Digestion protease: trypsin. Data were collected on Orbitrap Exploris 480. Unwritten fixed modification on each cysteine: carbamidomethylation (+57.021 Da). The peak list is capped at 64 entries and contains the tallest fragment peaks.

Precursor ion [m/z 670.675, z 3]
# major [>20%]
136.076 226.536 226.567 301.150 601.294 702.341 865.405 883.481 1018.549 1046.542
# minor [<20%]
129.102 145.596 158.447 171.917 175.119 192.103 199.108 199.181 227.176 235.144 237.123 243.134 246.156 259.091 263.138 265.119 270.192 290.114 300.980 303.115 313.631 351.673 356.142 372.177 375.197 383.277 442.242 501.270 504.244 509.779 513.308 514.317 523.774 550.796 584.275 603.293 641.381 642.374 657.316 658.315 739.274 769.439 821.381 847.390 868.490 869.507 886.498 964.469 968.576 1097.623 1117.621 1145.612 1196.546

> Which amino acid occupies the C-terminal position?
Arginine, R.

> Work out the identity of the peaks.
  175.119 y1
  246.156 y2
  375.197 y3
  504.244 y4
  601.294 y5
  301.150 y5(2+)
  702.341 y6
  351.673 y6(2+)
  865.405 y7
  964.469 y8
  227.176 b2
  383.277 b3
  769.439 b7
  883.481 b8
  442.242 b8(2+)
  1046.542 b9
  523.774 b9(2+)
  1145.612 b10
  584.275 y5-NH3
  847.390 y7-H2O
  199.181 a2
  1018.549 a9
  1117.621 a10
  199.108 PT internal
  235.144 YV-CO internal
  237.123 YT-CO internal
  259.091 EE internal
  263.138 YV internal
  265.119 YT internal
  270.192 LR internal
  290.114 TMG internal
  136.076 imm Y

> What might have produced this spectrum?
{"LLRPTMGNYVYTPEEAR": 0.99}

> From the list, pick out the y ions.
y1, y2, y3, y4, y5, y6, y7 and y8.